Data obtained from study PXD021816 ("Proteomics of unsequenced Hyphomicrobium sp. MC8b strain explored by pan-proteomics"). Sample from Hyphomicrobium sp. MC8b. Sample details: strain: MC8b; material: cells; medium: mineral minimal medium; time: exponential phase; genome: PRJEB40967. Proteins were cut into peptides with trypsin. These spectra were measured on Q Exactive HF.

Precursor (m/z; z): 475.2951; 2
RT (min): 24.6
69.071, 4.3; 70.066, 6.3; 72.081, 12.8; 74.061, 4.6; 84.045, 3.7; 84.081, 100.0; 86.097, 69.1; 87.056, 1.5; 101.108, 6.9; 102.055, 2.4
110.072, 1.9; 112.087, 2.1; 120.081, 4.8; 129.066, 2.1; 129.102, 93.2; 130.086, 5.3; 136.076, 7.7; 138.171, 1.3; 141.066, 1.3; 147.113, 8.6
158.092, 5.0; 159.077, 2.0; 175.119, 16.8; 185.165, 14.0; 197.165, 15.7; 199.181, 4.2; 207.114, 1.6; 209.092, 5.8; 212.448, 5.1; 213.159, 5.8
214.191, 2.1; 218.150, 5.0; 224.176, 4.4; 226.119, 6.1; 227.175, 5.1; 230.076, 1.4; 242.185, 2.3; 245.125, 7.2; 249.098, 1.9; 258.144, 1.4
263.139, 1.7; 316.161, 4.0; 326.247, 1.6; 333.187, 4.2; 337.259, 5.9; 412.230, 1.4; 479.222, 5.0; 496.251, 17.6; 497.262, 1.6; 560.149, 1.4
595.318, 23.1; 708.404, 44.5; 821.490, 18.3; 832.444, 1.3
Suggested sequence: KILVYASR (favoured) or KLLVYASR (outside chance)
These differ only by I and L, which have the same mass.
Neutral mass: 948.576 Da
Ions assigned under the best match:
- 72.081: immonium V
- 84.081: immonium K-NH3
- 86.097: immonium L/I
- 101.108: a1
- 112.087: immonium R-NH3
- 136.076: immonium Y
- 141.066: internal-AS-H2O
- 158.092: y1-NH3
- 159.077: internal-AS
- 175.119: y1
- 185.165: internal-LV-CO
- 199.181: internal-IL-CO
- 213.159: internal-LV
- 214.191: a2
- 224.176: b2-H2O
- 227.175: internal-IL
- 242.185: b2
- 245.125: y2-NH3
- 263.139: internal-VY
- 316.161: y3-NH3
- 333.187: y3
- 337.259: b3-H2O
- 479.222: y4-NH3
- 496.251: y4
- 595.318: y5
- 708.404: y6
- 821.490: y7